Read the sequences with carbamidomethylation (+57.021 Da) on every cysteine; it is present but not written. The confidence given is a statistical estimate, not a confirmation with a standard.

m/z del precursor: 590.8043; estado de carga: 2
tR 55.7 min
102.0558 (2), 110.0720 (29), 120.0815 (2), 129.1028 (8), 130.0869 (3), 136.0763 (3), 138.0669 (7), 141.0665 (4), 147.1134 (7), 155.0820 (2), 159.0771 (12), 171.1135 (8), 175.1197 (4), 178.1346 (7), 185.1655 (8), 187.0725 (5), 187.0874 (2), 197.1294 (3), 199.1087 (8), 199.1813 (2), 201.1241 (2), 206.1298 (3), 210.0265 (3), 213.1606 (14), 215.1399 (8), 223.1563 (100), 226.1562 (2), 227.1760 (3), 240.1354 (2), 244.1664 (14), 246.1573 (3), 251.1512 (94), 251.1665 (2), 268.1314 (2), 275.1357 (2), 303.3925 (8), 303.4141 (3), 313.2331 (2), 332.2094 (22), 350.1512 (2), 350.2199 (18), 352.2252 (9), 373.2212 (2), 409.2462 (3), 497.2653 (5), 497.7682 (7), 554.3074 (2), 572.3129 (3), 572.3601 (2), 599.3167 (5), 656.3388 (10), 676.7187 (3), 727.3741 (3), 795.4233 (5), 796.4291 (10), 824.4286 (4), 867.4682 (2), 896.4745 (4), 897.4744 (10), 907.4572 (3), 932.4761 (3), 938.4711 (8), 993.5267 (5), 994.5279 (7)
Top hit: EIGGPAGPEPTR (0.90)
Modified residues: none | Elemental formula: C50H81N15O18 | Theoretical neutral mass: 1179.5884 Da | Mass error: +4.8 ppm | Share of listed intensity explained: 9% | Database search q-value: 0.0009 | Source protein: Succinate dehydrogenase assembly factor 4, mitochondrial (Sirup, Q9VLU6) | Observed mass: 1179.594 Da | Termini: one end was not made by the enzyme | Residues whose order the peaks leave open: E1-I2, P8-E9, P10-T11
Identified fragments: 102.0558: a1 | 175.1197: y1 | 215.1399: a2 | 373.2212: y3 | 599.3167: y5 | 656.3388: y6 | 727.3741: y7 | 824.4286: y8 | 938.4711: y10

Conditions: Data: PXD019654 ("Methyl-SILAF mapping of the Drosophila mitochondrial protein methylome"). Organism of origin: Drosophila melanogaster. Digestion was done with trypsin. MS/MS fragmentation: HCD.